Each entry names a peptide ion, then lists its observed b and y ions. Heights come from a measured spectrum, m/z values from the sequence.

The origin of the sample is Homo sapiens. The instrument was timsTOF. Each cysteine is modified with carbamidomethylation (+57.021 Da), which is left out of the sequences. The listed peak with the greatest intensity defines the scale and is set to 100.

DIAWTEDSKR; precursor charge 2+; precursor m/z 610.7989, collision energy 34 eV
229.12=18(b2)  300.16=18(b3)  390.25=38(y3)  486.23=10(b4)  505.27=8(y4)  587.28=19(b5)  634.32=38(y5)  716.33=12(b6)  735.36=100(y6)  918.38=11(b8)
921.44=30(y7)  992.48=48(y8)  1046.48=7(b9)

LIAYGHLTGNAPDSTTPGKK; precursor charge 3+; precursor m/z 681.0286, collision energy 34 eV
227.18=35(b2)  275.21=41(y2)  298.21=38(b3)  332.23=45(y3)  429.28=64(y4)  435.25=27(b8++)  465.75=100(y9++)  501.27=62(y10++)  518.30=73(b5)  520.78=37(b10++)
530.33=49(y5)  556.30=58(b11++)  631.38=25(y6)  637.32=36(y13++)  655.36=62(b6)  693.86=58(y14++)  705.85=48(b14++)  718.41=49(y7)  768.44=30(b7)  790.90=70(y16++)
833.44=43(y8)  855.43=24(b17++)  869.49=70(b8)  872.44=64(y17++)  907.96=94(y18++)  926.51=36(b9)  930.49=95(y9)  964.50=60(y19++)  1001.53=49(y10)  1040.55=23(b10)
1111.59=33(b11)  1115.57=22(y11)  1172.59=32(y12)  1273.64=49(y13)  1386.72=15(y14)